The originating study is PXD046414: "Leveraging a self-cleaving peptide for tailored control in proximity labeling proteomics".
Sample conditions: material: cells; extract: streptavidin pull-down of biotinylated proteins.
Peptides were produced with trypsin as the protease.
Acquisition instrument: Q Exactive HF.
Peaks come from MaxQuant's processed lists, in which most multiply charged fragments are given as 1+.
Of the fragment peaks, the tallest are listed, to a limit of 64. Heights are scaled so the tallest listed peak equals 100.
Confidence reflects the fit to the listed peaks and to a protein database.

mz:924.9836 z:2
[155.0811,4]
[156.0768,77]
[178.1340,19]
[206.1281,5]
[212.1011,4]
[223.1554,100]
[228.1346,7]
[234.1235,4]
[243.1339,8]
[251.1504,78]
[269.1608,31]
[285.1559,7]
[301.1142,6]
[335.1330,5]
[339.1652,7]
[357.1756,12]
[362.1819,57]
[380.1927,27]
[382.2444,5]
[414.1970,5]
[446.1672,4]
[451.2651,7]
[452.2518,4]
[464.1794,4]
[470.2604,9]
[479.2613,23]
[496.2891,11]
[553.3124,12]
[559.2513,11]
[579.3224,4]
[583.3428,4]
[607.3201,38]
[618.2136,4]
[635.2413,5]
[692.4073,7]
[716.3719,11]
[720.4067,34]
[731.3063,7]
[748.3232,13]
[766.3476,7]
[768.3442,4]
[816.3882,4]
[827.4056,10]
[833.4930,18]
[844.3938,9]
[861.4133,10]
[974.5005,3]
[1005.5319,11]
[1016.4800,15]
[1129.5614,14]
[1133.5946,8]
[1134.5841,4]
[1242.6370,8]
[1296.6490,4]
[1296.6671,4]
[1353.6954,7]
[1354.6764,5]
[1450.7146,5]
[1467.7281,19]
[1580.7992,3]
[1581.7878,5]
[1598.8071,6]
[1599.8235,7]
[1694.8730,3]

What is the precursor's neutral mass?
Taking the proton mass 1.00728 off the m/z and then multiplying by 2 gives 1847.953 Da.

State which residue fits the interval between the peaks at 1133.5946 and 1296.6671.
A difference of 163.0725 is observed; it matches tyrosine (Y), residue mass 163.0633.

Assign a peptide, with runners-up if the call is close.
HIEVQILGDQYGNILH, near certain, 99%

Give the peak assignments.
156.0768 [y1], 269.1608 [y2], 382.2444 [y3], 496.2891 [y4], 553.3124 [y5], 716.3719 [y6], 1016.4800 [y9], 1129.5614 [y10], 1242.6370 [y11], 1598.8071 [y14], 251.1504 [b2], 380.1927 [b3], 479.2613 [b4], 607.3201 [b5], 720.4067 [b6], 833.4930 [b7], 1005.5319 [b9], 1133.5946 [b10], 1296.6671 [b11], 1353.6954 [b12], 1467.7281 [b13], 1580.7992 [b14], 827.4056 [y7-NH3], 1581.7878 [y14-NH3], 1694.8730 [y15-NH3], 362.1819 [b3-H2O], 1450.7146 [b13-NH3], 223.1554 [a2], 451.2651 [a4], 579.3224 [a5], 692.4073 [a6], 228.1346 [internal-VQ], 243.1339 [internal-IE], 285.1559 [internal-GNI], 301.1142 [internal-GDQ], 335.1330 [internal-YGN], 339.1652 [internal-EVQ-H2O], 357.1756 [internal-EVQ], 414.1970 [internal-LGDQ], 464.1794 [internal-GDQY], 470.2604 [internal-IEVQ], 1599.8235 [y14 M+1]

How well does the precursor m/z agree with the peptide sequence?
A theoretical m/z of 924.9838 puts the error at -0.2 ppm.

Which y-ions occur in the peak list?
y1, y2, y3, y4, y5, y6, y9, y10, y11 and y14.

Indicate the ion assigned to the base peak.
m/z 223.1554 is due to a2, that is, the first 2 residues (HI), charge 1+, minus CO.